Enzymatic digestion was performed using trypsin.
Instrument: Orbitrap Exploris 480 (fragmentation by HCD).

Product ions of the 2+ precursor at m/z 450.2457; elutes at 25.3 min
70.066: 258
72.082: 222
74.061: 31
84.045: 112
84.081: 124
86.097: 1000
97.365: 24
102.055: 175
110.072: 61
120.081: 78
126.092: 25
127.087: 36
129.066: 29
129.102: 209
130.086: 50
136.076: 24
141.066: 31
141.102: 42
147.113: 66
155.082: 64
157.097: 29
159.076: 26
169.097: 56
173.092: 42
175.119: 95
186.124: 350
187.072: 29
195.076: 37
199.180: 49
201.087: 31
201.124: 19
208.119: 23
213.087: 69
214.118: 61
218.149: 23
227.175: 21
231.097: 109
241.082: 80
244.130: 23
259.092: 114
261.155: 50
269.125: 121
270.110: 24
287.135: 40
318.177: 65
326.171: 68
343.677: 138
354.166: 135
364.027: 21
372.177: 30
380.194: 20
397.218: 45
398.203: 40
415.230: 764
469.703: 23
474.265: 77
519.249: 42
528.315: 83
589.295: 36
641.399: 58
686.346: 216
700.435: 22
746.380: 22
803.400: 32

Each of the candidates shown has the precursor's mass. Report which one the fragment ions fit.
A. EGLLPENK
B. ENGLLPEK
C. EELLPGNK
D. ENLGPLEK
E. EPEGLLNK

EELLPGNK, listed as C. How many b and y ions does each candidate match? 4 for A, 1 for B, 9 for C, 1 for D and 2 for E.

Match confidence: 0.99
Annotated peaks:
  70.066 imm. P
  84.045 imm. E-H2O
  84.081 imm. K-NH3
  86.097 imm. L/I
  102.055 a1
  127.087 internal PG-CO
  129.102 y1-H2O
  130.086 y1-NH3
  147.113 y1
  155.082 internal PG
  199.180 internal LL-CO
  208.119 y4^2+
  227.175 internal LL
  231.097 a2
  241.082 b2-H2O
  244.130 y2-NH3
  259.092 b2
  261.155 y2
  269.125 internal PGN
  318.177 y3
  354.166 b3-H2O
  372.177 b3
  397.218 y4-H2O
  398.203 y4-NH3
  415.230 y4
  528.315 y5
  641.399 y6